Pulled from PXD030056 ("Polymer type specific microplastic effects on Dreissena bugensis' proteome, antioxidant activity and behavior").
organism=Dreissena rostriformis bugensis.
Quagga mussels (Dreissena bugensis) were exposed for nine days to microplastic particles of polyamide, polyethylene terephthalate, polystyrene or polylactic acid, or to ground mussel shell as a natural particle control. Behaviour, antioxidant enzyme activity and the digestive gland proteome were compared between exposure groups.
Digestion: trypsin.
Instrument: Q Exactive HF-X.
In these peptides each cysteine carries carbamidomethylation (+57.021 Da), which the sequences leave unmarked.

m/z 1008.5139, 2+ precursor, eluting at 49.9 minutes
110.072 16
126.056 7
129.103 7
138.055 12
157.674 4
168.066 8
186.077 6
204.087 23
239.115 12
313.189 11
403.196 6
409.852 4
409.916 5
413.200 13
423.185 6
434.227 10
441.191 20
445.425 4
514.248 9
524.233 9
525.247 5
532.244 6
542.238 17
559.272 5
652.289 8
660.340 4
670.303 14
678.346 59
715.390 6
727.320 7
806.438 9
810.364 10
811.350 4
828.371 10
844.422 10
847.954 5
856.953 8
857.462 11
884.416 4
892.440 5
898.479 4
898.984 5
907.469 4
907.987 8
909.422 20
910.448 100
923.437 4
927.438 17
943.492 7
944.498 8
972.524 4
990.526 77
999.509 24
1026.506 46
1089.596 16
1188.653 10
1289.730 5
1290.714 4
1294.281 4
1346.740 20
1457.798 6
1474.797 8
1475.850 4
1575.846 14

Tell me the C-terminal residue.
Lysine, written K.

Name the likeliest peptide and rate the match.
MATHTQGTVVPSKPFSAEK
Probability correct: 99%
Lower-ranked matches: none found

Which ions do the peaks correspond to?
434.23 [y4], 678.35 [y6], 806.44 [y7], 990.53 [y9], 1089.60 [y10], 1188.65 [y11], 1289.73 [y12], 1346.74 [y13], 1474.80 [y14], 1575.85 [y15], 856.95 [y16^2+], 907.47 [y17^2+], 441.19 [b4], 542.24 [b5], 670.30 [b6], 727.32 [b7], 828.37 [b8], 927.44 [b9], 1026.51 [b10], 129.10 [y1-18], 660.34 [y6-18], 972.52 [y9-18], 847.95 [y16-18^2+], 898.48 [y17-18^2+], 423.19 [b4-18], 524.23 [b5-18], 652.29 [b6-18], 810.36 [b8-18], 811.35 [b8-17], 909.42 [b9-18], 413.20 [a4], 514.25 [a5], 999.51 [precursor-18^2+], 239.12 [int(TH)], 313.19 [int(PSK)], 403.20 [int(PFSA)], 532.24 [int(PFSAE)], 110.07 [imm H], 898.98 [y17-18^2+ M+1]

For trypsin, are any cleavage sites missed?
Missed sites: 0.

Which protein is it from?
Annexin (DPMN_098065, A0A9D4R6A9, Dreissena polymorpha), residues 10 to 28 (not unique: other genes encoding it, 1).

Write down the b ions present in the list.
b4, b5, b6, b7, b8, b9 and b10.